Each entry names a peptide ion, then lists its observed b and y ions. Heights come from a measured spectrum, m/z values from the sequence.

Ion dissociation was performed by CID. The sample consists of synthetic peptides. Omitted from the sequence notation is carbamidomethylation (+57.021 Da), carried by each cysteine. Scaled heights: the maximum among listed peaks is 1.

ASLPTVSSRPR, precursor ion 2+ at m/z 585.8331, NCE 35
175.119 = 0.02 y1 | 272.172 = 0.11 y2 | 351.206 = 0.04 y6²⁺ | 401.730 = 0.01 y7²⁺ | 428.273 = 0.04 y3 | 450.251 = 1.00 b9²⁺ | 470.261 = 0.01 b5 | 498.777 = 0.11 b10²⁺ | 506.799 = 0.22 y9²⁺ | 515.305 = 0.05 y4 |
550.315 = 0.07 y10²⁺ | 569.329 = 0.04 b6 | 602.337 = 0.13 y5 | 701.405 = 0.06 y6 | 743.393 = 0.04 b8 | 802.453 = 0.06 y7 | 899.495 = 0.35 b9 | 996.547 = 0.03 b10

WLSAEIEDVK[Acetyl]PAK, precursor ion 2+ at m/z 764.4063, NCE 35
300.171 = 0.16 b2 | 315.203 = 0.47 y3 | 387.203 = 0.07 b3 | 458.240 = 0.03 b4 | 485.308 = 0.39 y4 | 571.309 = 0.02 y10²⁺ | 584.377 = 0.15 y5 | 587.282 = 0.15 b5 | 614.825 = 0.05 y11²⁺ | 655.835 = 0.03 b11²⁺ |
671.367 = 0.06 y12²⁺ | 691.354 = 0.04 b12²⁺ | 699.404 = 0.29 y6 | 700.366 = 0.27 b6 | 828.446 = 0.57 y7 | 829.409 = 0.21 b7 | 941.530 = 0.50 y8 | 944.436 = 0.09 b8 | 1043.504 = 0.20 b9 | 1070.573 = 0.30 y9 |
1141.610 = 0.21 y10 | 1213.610 = 0.58 b10 | 1228.642 = 1.00 y11 | 1341.726 = 0.02 y12 | 1381.700 = 0.09 b12

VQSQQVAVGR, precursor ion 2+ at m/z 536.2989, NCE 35
175.119 = 0.03 y1 | 228.134 = 0.30 b2 | 232.140 = 0.27 y2 | 251.161 = 0.01 y5²⁺ | 315.166 = 0.05 b3 | 331.209 = 0.15 y3 | 402.246 = 0.27 y4 | 422.735 = 0.03 y8²⁺ | 443.225 = 0.07 b4 | 486.765 = 0.13 y9²⁺ |
501.314 = 0.13 y5 | 571.283 = 0.05 b5 | 629.373 = 0.15 y6 | 670.352 = 0.10 b6 | 741.389 = 0.07 b7 | 757.432 = 0.11 y7 | 840.457 = 0.19 b8 | 844.464 = 1.00 y8 | 897.479 = 0.02 b9

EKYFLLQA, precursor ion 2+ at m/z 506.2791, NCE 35
218.114 = 0.06 y2 | 331.198 = 0.06 y3 | 341.184 = 0.01 b5²⁺ | 397.726 = 0.14 b6²⁺ | 421.208 = 0.08 b3 | 441.758 = 0.02 y7²⁺ | 444.282 = 0.06 y4 | 461.755 = 1.00 b7²⁺ | 568.277 = 0.01 b4 | 591.350 = 0.01 y5 |
681.361 = 0.02 b5 | 754.413 = 0.02 y6 | 794.445 = 0.08 b6 | 922.503 = 0.05 b7

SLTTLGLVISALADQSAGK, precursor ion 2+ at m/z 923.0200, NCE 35
275.171 = 0.05 y3 | 362.203 = 0.20 y4 | 403.219 = 0.03 b4 | 430.727 = 0.05 y9²⁺ | 474.243 = 0.08 y10²⁺ | 490.262 = 0.19 y5 | 516.303 = 0.08 b5 | 530.785 = 0.14 y11²⁺ | 573.324 = 0.08 b6 | 580.320 = 0.05 y12²⁺ |
605.289 = 0.83 y6 | 636.862 = 0.11 y13²⁺ | 665.372 = 0.05 y14²⁺ | 676.326 = 0.98 y7 | 686.408 = 0.14 b7 | 721.914 = 0.12 y15²⁺ | 772.438 = 0.14 y16²⁺ | 785.477 = 0.39 b8 | 789.410 = 0.78 y8 | 822.962 = 0.08 y17²⁺ |
860.447 = 0.94 y9 | 879.504 = 0.64 y18²⁺ | 898.561 = 0.23 b9 | 947.479 = 1.00 y10 | 985.593 = 0.19 b10 | 1056.630 = 0.16 b11 | 1060.563 = 0.84 y11 | 1159.632 = 0.47 y12 | 1169.714 = 0.42 b12 | 1240.751 = 0.39 b13 |
1272.716 = 0.11 y13 | 1329.737 = 0.30 y14 | 1355.778 = 0.11 b14 | 1442.821 = 0.03 y15 | 1483.837 = 0.12 b15 | 1543.869 = 0.03 y16 | 1570.869 = 0.06 b16 | 1641.906 = 0.08 b17 | 1698.927 = 0.09 b18

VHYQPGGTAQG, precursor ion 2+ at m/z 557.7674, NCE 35
204.098 = 0.07 y2 | 237.135 = 0.05 b2 | 275.135 = 0.02 y3 | 376.183 = 0.01 y4 | 400.198 = 0.04 b3 | 420.704 = 0.02 b8²⁺ | 433.204 = 0.02 y5 | 456.222 = 0.15 b9²⁺ | 490.226 = 0.02 y6 | 508.233 = 0.02 y10²⁺ |
520.251 = 0.71 b10²⁺ | 528.257 = 1.00 b4 | 587.278 = 0.84 y7 | 625.309 = 0.02 b5 | 682.331 = 0.03 b6 | 715.337 = 0.01 y8 | 739.352 = 0.03 b7 | 840.400 = 0.09 b8 | 878.400 = 0.02 y9 | 911.437 = 0.21 b9

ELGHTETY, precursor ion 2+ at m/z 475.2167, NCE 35
182.081 = 1.00 y1 | 243.134 = 0.03 b2 | 283.129 = 0.48 y2 | 354.153 = 0.01 y6²⁺ | 384.680 = 0.33 b7²⁺ | 437.214 = 0.03 b4 | 513.219 = 0.03 y4 | 538.262 = 0.01 b5 | 650.278 = 0.16 y5 | 667.305 = 0.13 b6 |
707.299 = 0.14 y6 | 768.352 = 0.42 b7